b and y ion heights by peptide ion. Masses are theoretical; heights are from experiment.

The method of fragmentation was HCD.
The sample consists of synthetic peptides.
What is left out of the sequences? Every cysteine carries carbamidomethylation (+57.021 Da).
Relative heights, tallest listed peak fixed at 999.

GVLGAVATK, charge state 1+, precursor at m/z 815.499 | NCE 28
147.113 221 y1
319.198 958 y3
398.240 999 b5
418.266 913 y4
497.308 935 b6
546.325 286 y6
568.345 510 b7
659.409 398 y7

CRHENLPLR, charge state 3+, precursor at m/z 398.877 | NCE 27
175.119 190 y1
193.132 108 y3++
227.603 90 b3++
249.674 10 y4++
288.203 85 y2
292.124 175 b4++
317.139 80 b2
349.145 807 b5++
371.216 5 y6++
385.256 999 y3
405.687 153 b6++
439.746 19 y7++
454.198 215 b3
498.340 147 y4
510.756 5 b8++
517.796 18 y8++
583.241 57 b4
612.383 161 y5
697.283 192 b5
741.425 43 y6
810.368 38 b6

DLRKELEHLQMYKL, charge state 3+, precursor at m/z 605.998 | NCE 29
132.102 999 y1
229.118 546 b2
260.197 391 y2
466.755 79 y7++
511.275 368 b8++
567.817 275 b9++
587.818 230 y9++
631.846 440 b10++
642.357 127 b5
697.366 740 b11++
778.898 859 b12++
794.437 217 y12++
795.443 130 y6
842.946 527 b13++

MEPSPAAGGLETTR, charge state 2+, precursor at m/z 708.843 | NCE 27
261.090 141 b2
445.175 53 b4
486.759 716 y10++
578.801 999 y12++
733.384 160 y7
804.421 57 y8
875.458 70 y9
972.511 358 y10
1059.543 63 y11
1156.596 248 y12